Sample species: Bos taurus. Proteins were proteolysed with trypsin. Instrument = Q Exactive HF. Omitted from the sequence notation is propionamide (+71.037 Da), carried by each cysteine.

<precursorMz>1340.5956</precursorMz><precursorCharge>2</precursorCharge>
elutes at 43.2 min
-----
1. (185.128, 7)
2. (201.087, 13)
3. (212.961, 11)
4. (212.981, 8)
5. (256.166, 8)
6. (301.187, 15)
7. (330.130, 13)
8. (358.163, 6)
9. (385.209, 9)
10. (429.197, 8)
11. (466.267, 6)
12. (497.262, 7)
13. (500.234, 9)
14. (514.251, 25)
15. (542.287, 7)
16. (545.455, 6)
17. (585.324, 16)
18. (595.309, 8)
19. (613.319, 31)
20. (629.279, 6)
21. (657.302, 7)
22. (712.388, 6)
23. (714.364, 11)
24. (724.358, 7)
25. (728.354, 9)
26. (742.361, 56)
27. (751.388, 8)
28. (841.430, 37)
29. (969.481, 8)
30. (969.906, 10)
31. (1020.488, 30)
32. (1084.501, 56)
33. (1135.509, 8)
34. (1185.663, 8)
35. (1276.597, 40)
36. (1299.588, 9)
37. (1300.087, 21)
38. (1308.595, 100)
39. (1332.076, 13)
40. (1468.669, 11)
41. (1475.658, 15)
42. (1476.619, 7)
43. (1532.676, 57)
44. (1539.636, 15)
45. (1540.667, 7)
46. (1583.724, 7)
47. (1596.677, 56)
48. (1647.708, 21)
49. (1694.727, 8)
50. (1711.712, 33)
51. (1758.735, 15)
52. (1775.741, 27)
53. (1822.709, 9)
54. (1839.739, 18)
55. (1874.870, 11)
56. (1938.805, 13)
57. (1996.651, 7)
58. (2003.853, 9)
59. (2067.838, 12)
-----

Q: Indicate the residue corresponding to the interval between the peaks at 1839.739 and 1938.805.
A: The distance between the peaks is 99.066, which fits the residue mass of valine (V), 99.068.

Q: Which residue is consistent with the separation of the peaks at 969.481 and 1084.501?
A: The interval measures 115.020 and matches aspartate (D), residue mass 115.027.

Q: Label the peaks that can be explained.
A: 301.187 = y(3) +PGK; 751.388 = y(6) +FM(ox)R; 1539.636 = y(13); 1711.712 = y(15) +DG; 1839.739 = y(16) +Q; 1938.805 = y(17) +V; 969.906 = y(17)++; 2067.838 = y(18) +E; 185.128 = b(2) +AL; 256.166 = b(3) +A; 385.209 = b(4) +E; 514.251 = b(5) +E; 613.319 = b(6) +V; 742.361 = b(7) +E; 841.430 = b(8) +V; 969.481 = b(9) +Q; 1084.501 = b(10) +D; 1596.677 = b(15); 1020.488 = y(9)-CH4SO; 1135.509 = y(10)-CH4SO; 1475.658 = y(13)-CH4SO; 1532.676 = y(14)-CH4SO; 1647.708 = y(15)-CH4SO; 1822.709 = y(16)-NH3; 595.309 = b(6)-H2O; 724.358 = b(7)-H2O; 585.324 = a(6); 714.364 = a(7); 1308.595 = prec-CH4SO++; 1332.076 = prec-NH3++; 201.087 = internal AE; 330.130 = internal AEE; 429.197 = internal AEEV

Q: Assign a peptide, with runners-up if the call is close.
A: ALAEEVEVQDGPNEDGEM(ox)FM(ox)RPGK (99%)

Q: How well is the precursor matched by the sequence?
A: Calculated m/z 1340.5969 implies an error of -1.0 ppm.

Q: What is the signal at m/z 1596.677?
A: m/z 1596.677: b(15), the first 15 residues (ALAEEVEVQDGPNED), charge 1+.

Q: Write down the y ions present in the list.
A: y3, y6, y13, y15, y16, y17 and y18.